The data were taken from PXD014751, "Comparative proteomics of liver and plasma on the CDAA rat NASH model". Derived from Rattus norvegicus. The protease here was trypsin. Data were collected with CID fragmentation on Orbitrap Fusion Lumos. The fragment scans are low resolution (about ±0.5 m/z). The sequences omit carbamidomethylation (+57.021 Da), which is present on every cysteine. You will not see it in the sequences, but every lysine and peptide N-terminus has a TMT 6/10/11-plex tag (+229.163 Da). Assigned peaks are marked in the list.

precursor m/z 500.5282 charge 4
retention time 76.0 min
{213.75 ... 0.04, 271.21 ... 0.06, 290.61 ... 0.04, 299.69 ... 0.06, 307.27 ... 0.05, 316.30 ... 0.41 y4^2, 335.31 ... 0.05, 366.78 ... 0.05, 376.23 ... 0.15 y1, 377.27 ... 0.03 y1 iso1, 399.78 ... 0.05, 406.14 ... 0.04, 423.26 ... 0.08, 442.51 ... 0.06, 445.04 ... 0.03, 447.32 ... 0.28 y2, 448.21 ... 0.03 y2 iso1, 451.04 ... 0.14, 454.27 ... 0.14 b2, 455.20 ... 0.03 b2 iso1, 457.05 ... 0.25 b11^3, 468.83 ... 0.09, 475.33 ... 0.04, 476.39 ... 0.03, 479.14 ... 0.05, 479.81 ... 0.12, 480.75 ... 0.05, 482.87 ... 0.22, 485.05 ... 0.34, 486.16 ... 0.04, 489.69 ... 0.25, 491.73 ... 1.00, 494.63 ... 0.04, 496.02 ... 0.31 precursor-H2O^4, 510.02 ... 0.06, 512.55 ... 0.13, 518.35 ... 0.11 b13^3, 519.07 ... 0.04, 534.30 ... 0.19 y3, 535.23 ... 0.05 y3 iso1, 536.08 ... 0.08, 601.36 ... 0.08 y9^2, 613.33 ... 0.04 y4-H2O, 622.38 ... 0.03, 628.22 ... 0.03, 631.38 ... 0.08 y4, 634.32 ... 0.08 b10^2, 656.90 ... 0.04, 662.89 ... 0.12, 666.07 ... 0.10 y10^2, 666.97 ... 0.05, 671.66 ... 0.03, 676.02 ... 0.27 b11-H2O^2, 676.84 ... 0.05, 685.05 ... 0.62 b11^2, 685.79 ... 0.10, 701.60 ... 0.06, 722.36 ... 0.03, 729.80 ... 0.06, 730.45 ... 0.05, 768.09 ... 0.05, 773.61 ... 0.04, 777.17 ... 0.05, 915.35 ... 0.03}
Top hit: SHSGAEARLETPSAK
How sure: confident
Modifications: only the fixed ones; Chemical formula: C79[13C]8H145N23[15N]2O28; Monoisotopic mass: 1998.0900 Da; Precursor error: -3.1 ppm; Explained intensity: 44%; Bond coverage: 8 of 14; Protein's organism: Rattus norvegicus; Neutral mass: 1998.084 Da; Specificity: one end was not made by the enzyme